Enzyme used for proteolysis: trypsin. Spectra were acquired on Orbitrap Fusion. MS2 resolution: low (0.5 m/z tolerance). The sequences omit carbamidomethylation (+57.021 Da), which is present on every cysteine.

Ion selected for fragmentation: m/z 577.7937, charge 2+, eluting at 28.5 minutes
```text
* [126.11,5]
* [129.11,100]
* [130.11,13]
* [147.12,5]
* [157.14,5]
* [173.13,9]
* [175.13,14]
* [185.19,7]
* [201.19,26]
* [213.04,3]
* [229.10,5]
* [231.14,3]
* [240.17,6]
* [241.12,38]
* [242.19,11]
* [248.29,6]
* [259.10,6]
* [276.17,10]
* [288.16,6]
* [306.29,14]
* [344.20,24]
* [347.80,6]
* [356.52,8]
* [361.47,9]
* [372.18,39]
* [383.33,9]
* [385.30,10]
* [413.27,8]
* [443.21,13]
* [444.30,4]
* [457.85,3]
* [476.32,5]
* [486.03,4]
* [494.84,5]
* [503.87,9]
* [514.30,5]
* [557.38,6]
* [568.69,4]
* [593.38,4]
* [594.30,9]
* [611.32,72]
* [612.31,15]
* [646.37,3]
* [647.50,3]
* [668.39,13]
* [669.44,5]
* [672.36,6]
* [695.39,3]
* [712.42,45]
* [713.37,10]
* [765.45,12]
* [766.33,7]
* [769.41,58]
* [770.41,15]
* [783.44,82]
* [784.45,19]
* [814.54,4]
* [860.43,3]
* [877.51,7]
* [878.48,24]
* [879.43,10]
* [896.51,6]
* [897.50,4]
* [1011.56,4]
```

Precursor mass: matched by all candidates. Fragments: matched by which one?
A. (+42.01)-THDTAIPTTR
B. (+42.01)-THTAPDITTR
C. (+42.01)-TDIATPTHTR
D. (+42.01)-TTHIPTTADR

C
b and y ions matched: 5 for A, 4 for B, 15 for C and 4 for D.

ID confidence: near certain
Matched peaks:
ion	m/z
y1-H2O	157.14
y1	175.13
a2	231.14
b2-H2O	241.12
y2	276.17
y5++	306.29
a3	344.20
b3	372.18
y7-H2O++	383.33
y3	413.27
b4	443.21
b4 13C	444.30
y4	514.30
y5-H2O	593.38
y5-NH3	594.30
y5	611.32
y5 13C	612.31
y6-NH3	695.39
y6	712.42
y6 13C	713.37
y7-H2O	765.45
y7	783.44
y7 13C	784.45
y8-H2O	878.48
y8	896.51
y9	1011.56